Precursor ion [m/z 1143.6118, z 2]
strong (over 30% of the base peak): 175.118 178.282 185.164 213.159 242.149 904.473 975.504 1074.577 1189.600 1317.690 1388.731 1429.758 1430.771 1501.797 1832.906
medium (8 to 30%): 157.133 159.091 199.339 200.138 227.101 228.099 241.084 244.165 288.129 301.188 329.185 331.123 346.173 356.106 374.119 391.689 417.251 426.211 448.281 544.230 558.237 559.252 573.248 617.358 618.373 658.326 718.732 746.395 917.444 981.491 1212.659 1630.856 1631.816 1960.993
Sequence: VLIQSDELAKDVASAESLLER 99%
Mass error: -1.1 ppm
Intensity explained: 62%
Cleavages seen: 15 of 20
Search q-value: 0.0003
Measured neutral mass: 2285.209 Da
Peak annotations:
1388.731 → y13
1189.600 → y11
1317.690 → y12
213.159 → b2
1074.577 → y10
975.504 → y9
904.473 → y8
1832.906 → y17
175.118 → y1
185.164 → a2
242.149 → internal IQ
1501.797 → y14
617.358 → y5
1630.856 → y15
1212.659 → b11
331.123 → internal QSD
746.395 → y6
1960.993 → y18
417.251 → y3
200.138 → internal AK

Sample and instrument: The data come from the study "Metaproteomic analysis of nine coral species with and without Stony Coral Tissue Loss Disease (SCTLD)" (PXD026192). Experimental condition: organism: Dichocoenia stokesii; material: coral nubbin (tissue with skeleton). The digest was prepared with trypsin. Data acquired on Orbitrap Fusion Lumos.